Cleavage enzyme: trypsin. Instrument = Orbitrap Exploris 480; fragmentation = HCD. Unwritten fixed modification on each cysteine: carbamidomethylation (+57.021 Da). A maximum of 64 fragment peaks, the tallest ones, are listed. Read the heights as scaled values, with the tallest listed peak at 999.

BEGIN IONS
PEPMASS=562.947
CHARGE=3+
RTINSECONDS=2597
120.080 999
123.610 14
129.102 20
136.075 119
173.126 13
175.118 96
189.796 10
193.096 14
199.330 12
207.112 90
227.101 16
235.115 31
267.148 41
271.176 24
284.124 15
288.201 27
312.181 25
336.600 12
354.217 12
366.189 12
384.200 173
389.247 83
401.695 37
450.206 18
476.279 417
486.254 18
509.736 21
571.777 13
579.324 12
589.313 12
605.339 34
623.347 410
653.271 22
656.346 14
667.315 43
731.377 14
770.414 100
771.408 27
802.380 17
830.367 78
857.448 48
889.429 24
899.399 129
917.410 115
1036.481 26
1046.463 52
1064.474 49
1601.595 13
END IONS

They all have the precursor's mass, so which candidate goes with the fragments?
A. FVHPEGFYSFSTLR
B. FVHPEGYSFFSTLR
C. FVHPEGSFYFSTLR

FVHPEGYSFFSTLR (B). b and y ions matched to peaks: 9 for A, 11 for B and 9 for C.

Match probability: 99%
Peak identities: 120.080 [immonium F] | 136.075 [immonium Y] | 175.118 [y(1)] | 227.101 [internal PE] | 271.176 [y(2)-NH3] | 284.124 [internal PEG] | 288.201 [y(2)] | 366.189 [b(3)-H2O] | 384.200 [b(3)] | 389.247 [y(3)] | 450.206 [b(8)-H2O²⁺] | 476.279 [y(4)] | 605.339 [y(5)-H2O] | 623.347 [y(5)] | 667.315 [b(6)] | 770.414 [y(6)] | 857.448 [y(7)] | 899.399 [b(8)-H2O] | 917.410 [b(8)] | 1036.481 [a(9)] | 1046.463 [b(9)-H2O] | 1064.474 [b(9)]